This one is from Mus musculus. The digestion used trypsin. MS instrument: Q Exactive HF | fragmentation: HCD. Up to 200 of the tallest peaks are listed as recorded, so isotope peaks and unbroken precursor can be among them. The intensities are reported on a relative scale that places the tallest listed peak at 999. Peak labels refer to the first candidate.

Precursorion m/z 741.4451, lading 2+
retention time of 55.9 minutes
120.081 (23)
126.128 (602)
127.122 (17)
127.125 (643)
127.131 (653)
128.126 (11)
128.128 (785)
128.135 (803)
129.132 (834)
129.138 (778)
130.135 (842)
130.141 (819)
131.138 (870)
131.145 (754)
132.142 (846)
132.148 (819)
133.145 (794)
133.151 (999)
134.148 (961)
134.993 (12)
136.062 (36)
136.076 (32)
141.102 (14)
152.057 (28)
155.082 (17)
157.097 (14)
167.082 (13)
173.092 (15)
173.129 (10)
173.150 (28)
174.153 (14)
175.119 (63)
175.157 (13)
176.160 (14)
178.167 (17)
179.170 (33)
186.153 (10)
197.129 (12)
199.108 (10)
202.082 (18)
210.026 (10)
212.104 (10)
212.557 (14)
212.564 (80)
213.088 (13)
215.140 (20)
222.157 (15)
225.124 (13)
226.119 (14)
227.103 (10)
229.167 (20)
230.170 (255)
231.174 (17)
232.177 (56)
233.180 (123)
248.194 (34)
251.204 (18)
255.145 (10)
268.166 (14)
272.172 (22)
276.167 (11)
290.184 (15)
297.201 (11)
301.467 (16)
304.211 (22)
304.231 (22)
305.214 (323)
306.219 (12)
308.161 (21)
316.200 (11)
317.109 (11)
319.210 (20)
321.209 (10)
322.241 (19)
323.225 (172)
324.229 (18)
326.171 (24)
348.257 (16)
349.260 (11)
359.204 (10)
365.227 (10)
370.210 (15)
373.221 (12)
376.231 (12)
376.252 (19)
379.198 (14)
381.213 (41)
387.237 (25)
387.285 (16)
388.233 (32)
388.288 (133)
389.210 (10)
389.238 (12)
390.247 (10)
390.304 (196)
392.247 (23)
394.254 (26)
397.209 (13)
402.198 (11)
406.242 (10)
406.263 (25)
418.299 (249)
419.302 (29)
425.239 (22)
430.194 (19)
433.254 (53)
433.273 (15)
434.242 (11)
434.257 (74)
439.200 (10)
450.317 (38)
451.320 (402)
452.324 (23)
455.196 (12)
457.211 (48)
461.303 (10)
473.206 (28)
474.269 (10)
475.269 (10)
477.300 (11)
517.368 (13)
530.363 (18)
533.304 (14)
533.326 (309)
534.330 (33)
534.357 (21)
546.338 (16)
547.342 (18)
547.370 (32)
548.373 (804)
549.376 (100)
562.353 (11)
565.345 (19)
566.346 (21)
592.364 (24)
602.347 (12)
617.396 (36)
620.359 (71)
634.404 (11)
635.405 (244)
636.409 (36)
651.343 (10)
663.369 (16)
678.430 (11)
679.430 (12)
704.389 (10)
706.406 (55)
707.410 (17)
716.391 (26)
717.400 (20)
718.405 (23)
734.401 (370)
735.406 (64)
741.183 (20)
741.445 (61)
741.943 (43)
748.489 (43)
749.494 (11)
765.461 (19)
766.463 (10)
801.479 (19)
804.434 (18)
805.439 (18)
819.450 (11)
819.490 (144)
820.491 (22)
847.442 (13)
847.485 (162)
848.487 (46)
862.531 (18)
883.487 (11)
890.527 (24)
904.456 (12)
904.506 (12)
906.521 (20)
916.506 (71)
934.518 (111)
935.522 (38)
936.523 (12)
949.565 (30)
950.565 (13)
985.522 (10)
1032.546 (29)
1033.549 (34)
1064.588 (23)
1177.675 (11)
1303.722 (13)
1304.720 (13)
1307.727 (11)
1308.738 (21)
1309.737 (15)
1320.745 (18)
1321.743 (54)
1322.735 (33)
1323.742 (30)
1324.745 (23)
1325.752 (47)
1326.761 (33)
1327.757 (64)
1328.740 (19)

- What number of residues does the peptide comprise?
  Residue count: 8.

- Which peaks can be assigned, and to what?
    126.128 reporter
  127.122 reporter
  127.125 reporter
  127.131 reporter
  128.126 reporter
  128.128 reporter
  128.135 reporter
  129.132 reporter
  129.138 reporter
  130.135 reporter
  130.141 reporter
  131.138 reporter
  131.145 reporter
  132.142 reporter
  132.148 reporter
  133.145 reporter
  133.151 reporter
  134.148 reporter
  305.214 tag ion
  306.219 tag ion M+1
  390.304 a1
  402.198 int. SQVS
  418.299 b1
  419.302 b1 M+1
  430.194 int. DSQV
  451.320 y1
  452.324 y1 M+1
  530.363 y2-H2O
  533.326 b2
  534.330 b2 M+1
  548.373 y2
  549.376 y2 M+1
  592.364 a3
  602.347 b3-H2O
  617.396 y3-H2O
  620.359 b3
  635.405 y3
  636.409 y3 M+1
  741.445 parent++
  741.943 parent++ M+1
  819.490 a5
  820.491 a5 M+1
  847.485 b5
  848.487 b5 M+1
  862.531 y5
  906.521 a6
  916.506 b6-H2O
  934.518 b6
  935.522 b6 M+1
  936.523 b6 M+2
  949.565 y6
  950.565 y6 M+1
  1064.588 y7

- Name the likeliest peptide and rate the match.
  1. (tmtpro)-LDSQVSPK(tmtpro) (99%)

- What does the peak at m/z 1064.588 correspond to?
  Identity of m/z 1064.588: y7 - the last 7 residues (DSQVSPK), charge 1+.

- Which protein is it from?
  N-acetyltransferase ESCO1 (Esco1, Q69Z69), residues 410 to 417.

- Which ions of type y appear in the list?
  y1, y2, y3, y5, y6 and y7.

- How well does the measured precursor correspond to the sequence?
  Theoretical m/z = 741.4446, thus error = +0.7 ppm.